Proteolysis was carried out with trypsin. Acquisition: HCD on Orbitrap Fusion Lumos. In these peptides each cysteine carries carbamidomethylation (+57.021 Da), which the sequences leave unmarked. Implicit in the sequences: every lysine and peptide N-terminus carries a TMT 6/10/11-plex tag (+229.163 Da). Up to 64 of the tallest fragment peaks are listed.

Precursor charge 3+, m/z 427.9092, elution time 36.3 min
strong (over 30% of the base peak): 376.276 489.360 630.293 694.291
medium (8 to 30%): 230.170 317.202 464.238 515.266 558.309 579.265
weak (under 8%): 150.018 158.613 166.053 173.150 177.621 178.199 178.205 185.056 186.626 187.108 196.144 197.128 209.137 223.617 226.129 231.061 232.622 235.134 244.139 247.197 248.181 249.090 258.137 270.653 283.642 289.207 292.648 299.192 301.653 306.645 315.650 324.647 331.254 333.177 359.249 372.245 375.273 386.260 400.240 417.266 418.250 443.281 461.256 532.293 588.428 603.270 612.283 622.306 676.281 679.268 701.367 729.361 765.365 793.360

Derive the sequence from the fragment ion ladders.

A precursor at m/z 427.9092 with charge 3+ means a neutral mass of 1280.706 Da.

The y series goes from the C-terminus, and its starting value is water plus a proton (19.018):
y1 376.276: +357.258 = K(+229.16)
y2 489.360: +113.084 = L/I
y3 588.428: +99.068 = V
Beyond the last y ion, up to the whole peptide (MH+): 693.29 = an unread stretch

Take a proton (1.007) as the start and read the b series from the N-terminus:
b1 317.202: +316.195 = S with the terminal +229.16
b2 464.238: +147.036 = M(+15.99)
b3 579.265: +115.027 = D
b4 694.291: +115.026 = D
b5 793.360: +99.069 = V
Beyond the last b ion, up to the whole peptide (MH+, less water): 470.34 = tentatively K(+229.16) + L/I, order unknown

The matching peptide is SM[Oxidation]DDVIK; 1280.705 Da is its calculated mass. The ladders do not distinguish L from I.

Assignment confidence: confident
Ion assignments:
376.276,y1
489.360,y2
588.428,y3
317.202,b1
464.238,b2
579.265,b3
694.291,b4
793.360,b5
359.249,y1-NH3
400.240,b2-CH4SO
515.266,b3-CH4SO
630.293,b4-CH4SO
676.281,b4-H2O
729.361,b5-CH4SO
289.207,a1
765.365,a5
231.061,internal DD
230.170,tag ion